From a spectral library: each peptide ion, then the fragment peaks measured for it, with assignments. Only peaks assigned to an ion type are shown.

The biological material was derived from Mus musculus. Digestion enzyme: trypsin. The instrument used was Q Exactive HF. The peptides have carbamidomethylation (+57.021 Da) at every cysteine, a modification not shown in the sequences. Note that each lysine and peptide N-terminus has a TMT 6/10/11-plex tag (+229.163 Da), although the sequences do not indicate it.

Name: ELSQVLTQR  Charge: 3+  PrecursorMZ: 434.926
  (101.072,30) [imm Q]
  (158.093,10) [y1-NH3]
  (175.119,52) [y1]
  (230.114,13) [int(TQ)]
  (230.171,27) [intact tag]
  (286.152,18) [y2-NH3]
  (303.178,15) [y2]
  (331.218,25) [a1]
  (359.213,100) [b1]
  (387.199,10) [y3-NH3]
  (404.226,65) [y3]
  (444.303,16) [a2]
  (472.298,61) [b2]
  (499.299,12) [y4-H2O]
  (517.311,79) [y4]
  (531.336,7) [a3]
  (541.320,60) [b3-H2O]
  (559.330,49) [b3]
  (616.379,27) [y5]
  (659.394,28) [a4]
  (669.379,18) [b4-H2O]
  (687.390,51) [b4]
  (727.412,7) [y6-NH3]
  (786.459,8) [b5]
Estimated probability: 0.99